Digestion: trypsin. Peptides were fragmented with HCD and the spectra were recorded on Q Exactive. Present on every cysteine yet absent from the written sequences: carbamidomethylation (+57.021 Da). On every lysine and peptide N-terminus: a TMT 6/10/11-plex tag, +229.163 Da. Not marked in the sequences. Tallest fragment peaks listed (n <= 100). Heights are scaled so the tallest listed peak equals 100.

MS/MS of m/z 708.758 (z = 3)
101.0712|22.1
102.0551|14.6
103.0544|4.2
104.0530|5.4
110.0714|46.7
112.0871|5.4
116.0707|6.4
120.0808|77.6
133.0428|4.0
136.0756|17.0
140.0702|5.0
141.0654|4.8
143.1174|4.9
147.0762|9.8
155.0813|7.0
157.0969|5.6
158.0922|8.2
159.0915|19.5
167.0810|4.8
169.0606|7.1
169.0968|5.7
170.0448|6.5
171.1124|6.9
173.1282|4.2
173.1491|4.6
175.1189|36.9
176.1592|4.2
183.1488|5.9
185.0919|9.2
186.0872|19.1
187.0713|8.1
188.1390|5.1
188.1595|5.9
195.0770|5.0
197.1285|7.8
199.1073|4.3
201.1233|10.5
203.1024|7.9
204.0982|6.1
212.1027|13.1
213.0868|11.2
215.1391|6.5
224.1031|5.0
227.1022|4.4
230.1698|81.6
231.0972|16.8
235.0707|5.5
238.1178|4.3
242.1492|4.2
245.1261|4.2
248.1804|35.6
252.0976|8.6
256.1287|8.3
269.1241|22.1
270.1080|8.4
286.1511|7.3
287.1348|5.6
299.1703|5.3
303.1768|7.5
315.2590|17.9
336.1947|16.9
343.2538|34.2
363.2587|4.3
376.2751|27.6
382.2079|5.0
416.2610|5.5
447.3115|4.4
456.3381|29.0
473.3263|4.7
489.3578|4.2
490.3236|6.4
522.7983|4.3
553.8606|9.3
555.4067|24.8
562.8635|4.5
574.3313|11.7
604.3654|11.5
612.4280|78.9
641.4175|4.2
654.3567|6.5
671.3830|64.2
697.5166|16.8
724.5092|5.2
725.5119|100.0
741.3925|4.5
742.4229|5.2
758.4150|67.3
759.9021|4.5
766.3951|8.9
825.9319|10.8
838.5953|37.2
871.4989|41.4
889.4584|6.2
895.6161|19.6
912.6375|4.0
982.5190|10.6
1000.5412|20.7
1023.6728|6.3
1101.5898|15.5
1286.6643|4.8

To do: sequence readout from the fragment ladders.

The uncharged mass of the precursor at m/z 708.758 (3+) is 2123.252 Da.

We read the y series from the C-terminus, starting from water plus a proton (19.018):
y1 175.1189: +156.1011 = R
y2 303.1768: +128.0579 = Q
y3 416.2610: +113.0842 = L/I
y5 574.3313: +158.0703 = a gap (could be A + S, or G + T, in either order)
y6 671.3830: +97.0517 = P
y7 758.4150: +87.0320 = S
y8 871.4989: +113.0839 = L/I
y9 1000.5412: +129.0423 = E
y10 1101.5898: +101.0486 = T
y12 1286.6643: +185.0745 = a gap (could be A + N, or G + Q, in either order)
Mass difference, last y ion to MH+: 837.60 = a gap of unknown composition

b-ion series, N-terminus onward, starting at 1.007 (a proton):
b1 343.2538: +342.2465 = L/I with the terminal +229.16
b2 456.3381: +113.0843 = L/I
b3 555.4067: +99.0686 = V
b4 612.4280: +57.0213 = G
b5 725.5119: +113.0839 = L/I
b6 838.5953: +113.0834 = L/I
b7 895.6161: +57.0208 = G
b8 1023.6728: +128.0567 = Q

That gives LLVGLLGQTELSP<158.0703>LQR; these steps do not settle the rest. Read L as L or I.

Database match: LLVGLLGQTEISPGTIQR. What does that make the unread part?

158.0703 Da is GT, whose residues add up to 158.069.
Its calculated mass is 2123.252 Da, and the precursor gives 2123.252.

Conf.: very high
Assignments:
y1 175.1189
y2 303.1768
y3 416.2610
y5 574.3313
y6 671.3830
y6^2+ 336.1947
y7 758.4150
y8 871.4989
y9 1000.5412
y10 1101.5898
y12 1286.6643
b1 343.2538
b2 456.3381
b3 555.4067
b4 612.4280
b5 725.5119
b6 838.5953
b7 895.6161
b8 1023.6728
y1-17 158.0922
y2-17 286.1511
y6-17 654.3567
y7-17 741.3925
a1 315.2590
a5 697.5166
int(GL-28) 143.1174
int(PG) 155.0813
int(VG) 157.0969
int(SP-18) 167.0810
int(GL) 171.1124
int(IS-28) 173.1282
int(SP) 185.0919
int(GQ) 186.0872
int(TI-18) 197.1285
int(IS) 201.1233
int(TE-28) 203.1024
int(TE-18) 213.0868
int(TI) 215.1391
int(TE) 231.0972
int(PGT-18) 238.1178
int(IQ) 242.1492
int(PGT) 256.1287
int(GQT-18) 269.1241
int(GQT) 287.1348
int(LGQ) 299.1703
imm Q 101.0712
imm E 102.0551
imm R-17 112.0871
intact tag 230.1698